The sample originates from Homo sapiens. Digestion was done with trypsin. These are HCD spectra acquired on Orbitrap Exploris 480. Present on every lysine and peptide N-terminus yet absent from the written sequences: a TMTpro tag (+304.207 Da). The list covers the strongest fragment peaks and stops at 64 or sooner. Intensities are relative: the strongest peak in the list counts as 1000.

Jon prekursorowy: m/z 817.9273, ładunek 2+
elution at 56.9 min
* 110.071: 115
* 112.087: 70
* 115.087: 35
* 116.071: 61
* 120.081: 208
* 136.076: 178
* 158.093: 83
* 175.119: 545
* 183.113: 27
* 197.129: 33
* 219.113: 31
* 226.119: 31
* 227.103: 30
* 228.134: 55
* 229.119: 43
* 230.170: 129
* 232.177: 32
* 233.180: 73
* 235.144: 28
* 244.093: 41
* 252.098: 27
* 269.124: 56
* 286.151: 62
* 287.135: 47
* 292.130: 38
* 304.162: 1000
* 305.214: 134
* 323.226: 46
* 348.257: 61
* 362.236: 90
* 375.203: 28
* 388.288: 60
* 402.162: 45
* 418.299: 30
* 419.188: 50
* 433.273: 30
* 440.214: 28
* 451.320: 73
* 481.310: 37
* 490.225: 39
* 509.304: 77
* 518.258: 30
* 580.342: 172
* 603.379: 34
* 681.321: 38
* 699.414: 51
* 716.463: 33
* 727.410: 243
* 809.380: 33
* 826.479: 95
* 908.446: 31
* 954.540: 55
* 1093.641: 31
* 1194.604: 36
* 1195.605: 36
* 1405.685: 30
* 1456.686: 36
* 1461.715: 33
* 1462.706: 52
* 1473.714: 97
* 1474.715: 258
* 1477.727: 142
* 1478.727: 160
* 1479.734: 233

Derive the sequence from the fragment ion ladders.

The 2+ precursor ion, m/z 817.9273, has neutral mass 1633.840 Da.

Starting from water plus a proton (19.018), the y series reads from the C-terminus:
y1 175.119: +156.101 = R
y2 304.162: +129.043 = E
y3 419.188: +115.026 = perhaps D
y4 518.258: +99.070 = V
y5 681.321: +163.063 = Y
y6 809.380: +128.059 = Q
y7 908.446: +99.066 = V
Subtract the last y ion from the whole peptide (MH+): 726.40 = a gap that this step does not resolve

b fragments, read from the N-terminus, starting with one proton (1.007):
b1 362.236: +361.229 = G with the terminal +304.21
b2 509.304: +147.068 = F
b3 580.342: +71.038 = A
b4 727.410: +147.068 = F
b5 826.479: +99.069 = V
b6 954.540: +128.061 = Q

Reading, N- to C-terminus: GFAFVQYV(115.026 Da)ER (unresolved stretches are given as masses).

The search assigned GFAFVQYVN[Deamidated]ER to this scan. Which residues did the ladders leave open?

N[Deamidated] accounts for the 115.026 gap (calc. 115.027).
The peptide's calculated mass is 1633.842 Da.

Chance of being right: 99%
Peak labels: 304.162 = y2 | 175.119 = y1 | 727.410 = b4 | 120.081 = immonium F | 136.076 = immonium Y | 580.342 = b3 | 305.214 = intact tag | 826.479 = b5 | 362.236 = b1 | 158.093 = y1-17 | 509.304 = b2 | 112.087 = immonium R-17 | 286.151 = y2-18 | 228.134 = internal-VQ | 954.540 = b6 | 699.414 = a4 | 419.188 = y3 | 287.135 = y2-17 | 402.162 = y3-17 | 681.321 = y5 | 292.130 = internal-QY | 481.310 = a2 | 809.380 = y6 | 908.446 = y7 | 219.113 = internal-FA | 518.258 = y4 | 375.203 = internal-FVQ